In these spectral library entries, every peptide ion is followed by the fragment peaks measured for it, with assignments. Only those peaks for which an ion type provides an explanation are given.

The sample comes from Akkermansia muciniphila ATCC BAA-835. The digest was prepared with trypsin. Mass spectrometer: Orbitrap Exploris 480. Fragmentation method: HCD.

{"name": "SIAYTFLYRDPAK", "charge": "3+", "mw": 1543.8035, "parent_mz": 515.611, "mz": [120.081, 129.102, 130.086, 136.076, 147.113, 173.128, 201.123, 207.112, 221.128, 235.108, 249.123, 315.202, 336.156, 555.802, 586.333, 637.334, 672.850, 749.396, 862.481, 1009.547, 1110.590], "intensity": [10.1, 21.2, 7.1, 12.0, 14.6, 100.0, 21.2, 15.3, 53.0, 9.1, 10.4, 32.5, 6.0, 9.9, 13.1, 9.6, 30.8, 15.6, 12.1, 14.5, 11.7], "assignment": ["imm(F)", "y1-H2O", "y1-NH3", "imm(Y)", "y1", "a2", "b2", "int AY-CO", "int TF-CO", "int AY", "int TF", "y3", "int AYT", "y9 2+", "y5", "y10 2+", "y11 2+", "y6", "y7", "y8", "y9"]}
Reliability: 0.99

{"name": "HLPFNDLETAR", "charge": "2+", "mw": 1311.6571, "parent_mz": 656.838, "mz": [110.071, 175.119, 217.134, 223.155, 245.129, 251.150, 347.204, 474.195, 531.764, 588.307, 589.330, 704.353, 818.398, 965.467, 1045.499, 1062.521, 1175.604], "intensity": [15.2, 2.0, 1.5, 47.3, 1.1, 48.1, 2.2, 1.7, 6.9, 2.6, 6.8, 1.7, 4.3, 3.9, 2.6, 100.0, 4.3], "assignment": ["imm(H)", "y1", "int PF-CO", "a2", "int PF", "b2", "y3", "int PFND", "y9 2+", "y10 2+", "y5", "y6", "y7", "y8", "y9-NH3", "y9", "y10"]}
Reliability: 0.99

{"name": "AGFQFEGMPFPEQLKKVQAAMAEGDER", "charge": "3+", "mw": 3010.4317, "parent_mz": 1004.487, "mz": [101.071, 120.081, 175.119, 276.134, 304.162, 333.156, 355.161, 387.167, 404.193, 476.210, 523.266, 551.262, 676.289, 807.328, 868.367, 878.367, 949.405, 950.484, 950.985, 1024.020, 1024.520, 1077.463, 1138.074, 1138.567, 1176.532], "intensity": [20.6, 81.9, 15.9, 65.4, 85.1, 15.4, 14.1, 12.8, 34.0, 17.7, 11.3, 16.5, 13.2, 14.6, 17.2, 18.1, 20.5, 71.1, 100.0, 11.6, 17.2, 32.0, 14.8, 32.0, 27.6], "assignment": ["a2", "imm(F)", "y1", "b3", "y2", "int GFQ", "int PEQ", "b4-NH3", "b4", "y4", "a5", "b5", "y6", "y7", "b8", "y8", "y9", "y17 2+", "y17 2+ isotope", "y18 2+", "y18 2+ isotope", "y10", "y20 2+", "y20 2+ isotope", "y11"]}
Reliability: 0.99

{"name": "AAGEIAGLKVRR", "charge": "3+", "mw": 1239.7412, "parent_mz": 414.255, "mz": [102.055, 112.087, 115.087, 129.066, 143.081, 159.076, 175.119, 187.071, 200.104, 258.108, 300.155, 301.152, 329.145, 364.748, 391.754, 400.267, 448.297, 456.809, 512.324, 521.330, 540.836, 541.330, 549.840, 558.381, 585.359, 711.458, 728.495, 782.504, 799.530], "intensity": [1.8, 1.3, 26.4, 1.6, 14.3, 1.4, 8.8, 4.2, 2.3, 2.6, 2.2, 1.7, 1.6, 5.5, 2.4, 18.5, 3.2, 27.7, 1.7, 10.1, 3.4, 9.2, 100.0, 1.4, 31.7, 2.0, 2.2, 2.5, 2.4], "assignment": ["imm(E)", "imm(R-NH3)", "a2", "int AG", "b2", "int GE-CO", "y1", "int GE", "b3", "int AGE", "int GEI", "a4", "b4", "y6 2+", "y7-NH3 2+", "y7 2+", "y8-NH3 2+", "y8 2+", "y9-H2O 2+", "y9 2+", "y10-H2O 2+", "y10-NH3 2+", "y10 2+", "y4", "y11 2+", "y6-NH3", "y6", "y7-NH3", "y7"]}
Reliability: 0.99